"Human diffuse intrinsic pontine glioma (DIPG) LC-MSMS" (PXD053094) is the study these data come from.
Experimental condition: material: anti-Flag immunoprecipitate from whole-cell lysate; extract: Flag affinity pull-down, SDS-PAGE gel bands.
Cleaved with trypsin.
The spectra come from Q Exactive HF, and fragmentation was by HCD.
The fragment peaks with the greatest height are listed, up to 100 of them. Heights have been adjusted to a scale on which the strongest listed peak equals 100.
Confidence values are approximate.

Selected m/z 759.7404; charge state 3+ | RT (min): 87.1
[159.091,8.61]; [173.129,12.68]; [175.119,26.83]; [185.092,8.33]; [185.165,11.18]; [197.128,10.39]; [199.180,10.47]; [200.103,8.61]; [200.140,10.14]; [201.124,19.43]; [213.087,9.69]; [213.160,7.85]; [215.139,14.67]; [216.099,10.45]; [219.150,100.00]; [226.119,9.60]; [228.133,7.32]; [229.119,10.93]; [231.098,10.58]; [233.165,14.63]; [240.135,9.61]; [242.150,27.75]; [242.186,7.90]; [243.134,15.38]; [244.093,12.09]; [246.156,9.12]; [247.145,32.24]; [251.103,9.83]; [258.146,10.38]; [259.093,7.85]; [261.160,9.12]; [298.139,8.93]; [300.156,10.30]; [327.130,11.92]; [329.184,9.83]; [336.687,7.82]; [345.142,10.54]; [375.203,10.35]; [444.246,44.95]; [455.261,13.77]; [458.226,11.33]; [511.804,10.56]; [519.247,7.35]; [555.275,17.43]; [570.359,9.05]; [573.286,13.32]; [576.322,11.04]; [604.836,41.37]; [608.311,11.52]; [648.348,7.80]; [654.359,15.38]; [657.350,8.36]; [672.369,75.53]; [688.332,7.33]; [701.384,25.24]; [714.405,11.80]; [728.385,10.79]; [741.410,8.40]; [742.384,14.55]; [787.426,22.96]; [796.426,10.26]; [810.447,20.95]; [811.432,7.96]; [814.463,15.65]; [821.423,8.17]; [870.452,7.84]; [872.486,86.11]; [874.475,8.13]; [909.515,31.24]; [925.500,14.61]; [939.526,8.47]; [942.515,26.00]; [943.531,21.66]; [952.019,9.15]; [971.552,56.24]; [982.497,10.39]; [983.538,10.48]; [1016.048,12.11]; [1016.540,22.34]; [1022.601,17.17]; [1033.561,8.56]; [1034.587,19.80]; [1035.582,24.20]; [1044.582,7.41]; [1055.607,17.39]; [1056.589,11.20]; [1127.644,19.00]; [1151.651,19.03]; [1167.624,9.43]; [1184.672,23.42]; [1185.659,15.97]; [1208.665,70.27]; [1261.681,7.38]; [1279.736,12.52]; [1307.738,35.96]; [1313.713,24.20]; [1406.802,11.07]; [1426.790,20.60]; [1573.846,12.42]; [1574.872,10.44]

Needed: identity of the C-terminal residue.
Lysine, symbol K.

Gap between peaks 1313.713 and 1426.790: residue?
The step is 113.077; leucine or isoleucine (L/I) has residue mass 113.084 and matches it.

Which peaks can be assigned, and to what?
219.15	a(2)
247.15	b(2)
258.15	y(2)-H2O
298.14	internal EPA
327.13	internal ETN-H2O
329.18	y(3)-H2O
345.14	internal ETN
375.20	internal NLF
444.25	y(4)
458.23	internal ETNL
519.25	internal FLEE
555.28	y(5)-H2O
573.29	y(5)
648.35	y(11)-H2O++
657.35	y(11)++
701.38	y(6)
787.43	y(13)++
814.46	y(7)
925.50	y(8)-NH3
942.52	y(8)
1016.05	y(17)++
1016.54	y(17)++ iso1
1055.61	y(9)
1167.62	y(10)-NH3
1184.67	y(10)
1313.71	y(11)
1426.79	y(12)
1573.85	y(13)

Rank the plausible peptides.
1. FVETNLFLEEIQIKEPAEK [99%]

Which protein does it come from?
N-terminal kinase-like protein (SCYL1, Q96KG9), residues 272 to 290.

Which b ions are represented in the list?
b2.

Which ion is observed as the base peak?
mz=219.150; ion=a(2); description=the first 2 residues (FV), charge 1+, minus CO